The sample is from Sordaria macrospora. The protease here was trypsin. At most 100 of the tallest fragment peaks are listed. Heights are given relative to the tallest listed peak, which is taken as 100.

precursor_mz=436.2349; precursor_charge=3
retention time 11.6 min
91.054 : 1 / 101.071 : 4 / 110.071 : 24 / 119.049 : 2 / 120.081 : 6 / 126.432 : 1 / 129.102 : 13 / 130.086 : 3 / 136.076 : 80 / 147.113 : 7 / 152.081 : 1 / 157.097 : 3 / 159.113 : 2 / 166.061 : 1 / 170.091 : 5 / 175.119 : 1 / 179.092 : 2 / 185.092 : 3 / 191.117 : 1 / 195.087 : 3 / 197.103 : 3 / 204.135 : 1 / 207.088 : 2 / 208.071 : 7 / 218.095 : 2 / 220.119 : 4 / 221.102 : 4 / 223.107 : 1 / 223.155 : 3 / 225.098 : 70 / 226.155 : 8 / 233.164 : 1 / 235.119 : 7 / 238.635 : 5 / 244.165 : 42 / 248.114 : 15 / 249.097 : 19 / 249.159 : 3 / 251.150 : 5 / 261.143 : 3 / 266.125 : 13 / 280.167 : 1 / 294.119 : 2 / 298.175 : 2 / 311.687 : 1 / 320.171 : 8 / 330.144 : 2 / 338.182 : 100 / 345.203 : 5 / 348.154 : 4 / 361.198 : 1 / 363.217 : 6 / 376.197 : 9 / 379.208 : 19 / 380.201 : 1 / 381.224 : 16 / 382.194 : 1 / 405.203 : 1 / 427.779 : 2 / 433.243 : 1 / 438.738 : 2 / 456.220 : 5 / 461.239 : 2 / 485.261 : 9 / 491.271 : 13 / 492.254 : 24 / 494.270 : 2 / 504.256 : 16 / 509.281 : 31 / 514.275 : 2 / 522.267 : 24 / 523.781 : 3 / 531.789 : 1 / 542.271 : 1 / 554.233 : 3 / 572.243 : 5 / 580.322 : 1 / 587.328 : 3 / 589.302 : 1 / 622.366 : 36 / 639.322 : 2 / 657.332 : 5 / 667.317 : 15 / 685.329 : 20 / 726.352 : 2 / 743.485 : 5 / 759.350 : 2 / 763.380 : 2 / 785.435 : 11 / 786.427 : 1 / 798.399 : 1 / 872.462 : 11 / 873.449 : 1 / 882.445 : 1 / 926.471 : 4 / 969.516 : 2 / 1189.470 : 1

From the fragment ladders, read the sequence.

The precursor at m/z 436.2349, charge 3+, has a neutral mass of 1305.683 Da.

y ions, from the C-terminus, starting at water plus a proton (19.018):
y1 147.113: +128.095 = K
y2 244.165: +97.052 = P
y3 381.224: +137.059 = H
y4 509.281: +128.057 = Q
y5 622.366: +113.085 = L/I
y6 785.435: +163.069 = Y
y7 872.462: +87.027 = S
y8 969.516: +97.054 = P
From the final y ion to the whole peptide (MH+): 337.17 = a gap, not read here

b series, N-terminal residue first, counted from a proton (1.007):
b2 225.098: +224.091 = a gap (could be H + S, in either order)
b3 338.182: +113.084 = L/I
b5 522.267: +184.085 = a gap (could be P + S, in either order)
b6 685.329: +163.062 = Y
b8 926.471: +241.142 = a gap (could be L/I + Q, in either order)
How far from the last b ion to MH+ minus water? 362.21 = a gap, not read here

What the steps support is {224.091}LPSYLQHPK; they leave the rest open. Read L as L or I.

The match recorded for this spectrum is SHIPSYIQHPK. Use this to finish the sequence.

Gap 224.091 -> SH (224.091)
Its calculated mass is 1305.683 Da, and the precursor gives 1305.683.

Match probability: 99%
Marked peaks:
* 147.113 = y1
* 244.165 = y2
* 381.224 = y3
* 191.117 = y3^2
* 509.281 = y4
* 622.366 = y5
* 311.687 = y5^2
* 785.435 = y6
* 872.462 = y7
* 969.516 = y8
* 485.261 = y8^2
* 225.098 = b2
* 338.182 = b3
* 522.267 = b5
* 685.329 = b6
* 926.471 = b8
* 129.102 = y1-H2O
* 130.086 = y1-NH3
* 226.155 = y2-H2O
* 491.271 = y4-H2O
* 492.254 = y4-NH3
* 207.088 = b2-H2O
* 320.171 = b3-H2O
* 504.256 = b5-H2O
* 667.317 = b6-H2O
* 197.103 = a2
* 494.270 = a5
* 657.332 = a6
* 157.097 = PS-CO internal
* 185.092 = PS internal
* 223.155 = HI-CO internal
* 235.119 = HP internal
* 251.150 = HI internal
* 266.125 = QH internal
* 280.167 = IPS-H2O internal
* 298.175 = IPS internal
* 330.144 = PSY-H2O internal
* 348.154 = PSY internal
* 379.208 = IQH internal
* 461.239 = IPSY internal
* 542.271 = YIQH internal
* 589.302 = PSYIQ internal
* 726.352 = PSYIQH internal
* 101.071 = imm. Q
* 110.071 = imm. H
* 136.076 = imm. Y